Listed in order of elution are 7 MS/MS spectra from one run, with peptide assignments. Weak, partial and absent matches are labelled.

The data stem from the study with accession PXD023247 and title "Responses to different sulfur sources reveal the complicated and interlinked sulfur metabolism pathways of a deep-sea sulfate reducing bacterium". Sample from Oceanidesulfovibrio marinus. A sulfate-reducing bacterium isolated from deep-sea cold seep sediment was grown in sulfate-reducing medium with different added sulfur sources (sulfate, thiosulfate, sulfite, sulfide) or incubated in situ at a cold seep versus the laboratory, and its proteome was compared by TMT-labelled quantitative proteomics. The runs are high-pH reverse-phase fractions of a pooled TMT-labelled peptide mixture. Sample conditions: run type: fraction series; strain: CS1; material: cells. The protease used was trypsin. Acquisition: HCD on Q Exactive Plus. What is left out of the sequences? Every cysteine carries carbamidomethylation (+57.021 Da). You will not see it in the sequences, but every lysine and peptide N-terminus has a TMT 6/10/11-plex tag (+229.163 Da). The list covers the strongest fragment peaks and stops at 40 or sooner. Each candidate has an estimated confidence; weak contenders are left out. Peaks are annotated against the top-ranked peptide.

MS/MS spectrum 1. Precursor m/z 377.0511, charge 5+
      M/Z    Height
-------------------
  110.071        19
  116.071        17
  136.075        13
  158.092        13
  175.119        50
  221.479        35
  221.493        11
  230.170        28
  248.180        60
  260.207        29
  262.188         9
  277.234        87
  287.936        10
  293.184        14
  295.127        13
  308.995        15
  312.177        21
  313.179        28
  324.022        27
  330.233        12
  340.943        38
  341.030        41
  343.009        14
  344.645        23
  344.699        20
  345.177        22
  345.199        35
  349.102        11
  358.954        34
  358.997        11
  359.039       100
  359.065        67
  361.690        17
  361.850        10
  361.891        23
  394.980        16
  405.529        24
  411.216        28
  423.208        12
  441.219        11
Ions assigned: no assignments
Sequence: no reliable match

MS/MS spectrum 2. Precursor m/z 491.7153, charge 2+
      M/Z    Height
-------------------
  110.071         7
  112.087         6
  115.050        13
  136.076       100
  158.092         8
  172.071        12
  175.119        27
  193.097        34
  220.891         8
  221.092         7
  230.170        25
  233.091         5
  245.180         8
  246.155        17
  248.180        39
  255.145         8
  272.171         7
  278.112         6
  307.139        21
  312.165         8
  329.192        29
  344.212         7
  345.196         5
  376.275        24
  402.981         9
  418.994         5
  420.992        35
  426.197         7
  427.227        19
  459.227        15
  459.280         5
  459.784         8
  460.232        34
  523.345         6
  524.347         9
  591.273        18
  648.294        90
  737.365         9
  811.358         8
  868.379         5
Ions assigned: no assignments
Sequence: no reliable match

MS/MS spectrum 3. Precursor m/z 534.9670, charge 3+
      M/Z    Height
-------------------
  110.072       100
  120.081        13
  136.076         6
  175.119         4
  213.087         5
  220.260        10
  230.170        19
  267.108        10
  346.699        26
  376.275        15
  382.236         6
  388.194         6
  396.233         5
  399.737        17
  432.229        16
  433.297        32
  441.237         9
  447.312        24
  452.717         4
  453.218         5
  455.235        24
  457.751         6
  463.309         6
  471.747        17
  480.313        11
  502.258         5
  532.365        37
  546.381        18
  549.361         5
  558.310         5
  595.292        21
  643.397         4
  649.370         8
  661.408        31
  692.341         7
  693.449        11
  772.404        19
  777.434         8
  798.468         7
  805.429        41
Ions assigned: y1 at 376.275, y2 at 463.309, y4 at 649.370, b2 at 480.313, b4^2+ at 346.699, b5^2+ at 396.233, immonium H at 110.072, immonium Y at 136.076, tag ion at 230.170
Sequence: LHPDVYDASK
Reliability: moderate, 75%

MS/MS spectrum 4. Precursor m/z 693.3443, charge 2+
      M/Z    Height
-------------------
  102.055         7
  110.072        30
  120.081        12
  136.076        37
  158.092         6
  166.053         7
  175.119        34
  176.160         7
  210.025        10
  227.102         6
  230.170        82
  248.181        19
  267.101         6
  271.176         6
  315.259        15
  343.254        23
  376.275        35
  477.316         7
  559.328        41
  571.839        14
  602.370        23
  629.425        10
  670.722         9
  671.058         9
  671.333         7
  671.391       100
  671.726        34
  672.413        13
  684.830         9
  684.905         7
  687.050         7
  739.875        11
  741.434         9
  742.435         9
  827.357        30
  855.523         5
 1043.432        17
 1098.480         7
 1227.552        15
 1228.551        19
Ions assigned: no assignments
Sequence: not identified

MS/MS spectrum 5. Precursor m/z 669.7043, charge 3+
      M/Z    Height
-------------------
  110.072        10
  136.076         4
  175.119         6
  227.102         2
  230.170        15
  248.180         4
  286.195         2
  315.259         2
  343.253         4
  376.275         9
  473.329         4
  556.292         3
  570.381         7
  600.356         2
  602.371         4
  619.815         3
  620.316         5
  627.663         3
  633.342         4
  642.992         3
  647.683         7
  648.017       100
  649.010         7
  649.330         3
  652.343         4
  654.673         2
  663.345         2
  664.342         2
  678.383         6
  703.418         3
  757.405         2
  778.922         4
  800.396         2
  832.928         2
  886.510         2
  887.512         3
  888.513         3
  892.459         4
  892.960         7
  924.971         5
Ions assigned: no assignments
Sequence: unidentified

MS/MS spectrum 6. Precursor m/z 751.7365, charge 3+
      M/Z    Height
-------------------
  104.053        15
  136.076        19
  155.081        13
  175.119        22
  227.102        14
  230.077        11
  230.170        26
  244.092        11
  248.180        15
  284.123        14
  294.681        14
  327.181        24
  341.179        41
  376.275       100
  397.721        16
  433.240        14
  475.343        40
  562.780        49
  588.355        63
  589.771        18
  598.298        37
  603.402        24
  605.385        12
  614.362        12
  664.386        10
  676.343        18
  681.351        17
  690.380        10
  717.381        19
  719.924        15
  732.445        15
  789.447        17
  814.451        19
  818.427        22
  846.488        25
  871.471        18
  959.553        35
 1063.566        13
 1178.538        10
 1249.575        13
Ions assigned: y1 at 175.119, y6 at 690.380, y7 at 789.447, y9 at 959.553, b4 at 681.351, b4^2+ at 341.179, b5^2+ at 397.721, b6^2+ at 433.240, b9^2+ at 562.780, b10^2+ at 598.298, b12^2+ at 676.343, tag ion at 230.170
Sequence: EQGHIAGSDAVGIVLTSVDR
Reliability: strong, 90%
Theoretical neutral mass: 2252.1964 Da
Intensity explained: 34%

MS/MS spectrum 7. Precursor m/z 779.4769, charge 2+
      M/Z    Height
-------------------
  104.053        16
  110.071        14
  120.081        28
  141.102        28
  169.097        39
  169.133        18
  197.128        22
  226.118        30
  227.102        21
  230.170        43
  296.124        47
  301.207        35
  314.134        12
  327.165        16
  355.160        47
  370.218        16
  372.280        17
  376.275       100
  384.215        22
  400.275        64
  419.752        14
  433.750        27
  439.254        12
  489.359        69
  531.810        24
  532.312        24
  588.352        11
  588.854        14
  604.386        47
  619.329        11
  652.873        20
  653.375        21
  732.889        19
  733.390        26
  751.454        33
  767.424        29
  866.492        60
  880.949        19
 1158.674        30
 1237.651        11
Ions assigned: no assignments
Sequence: none found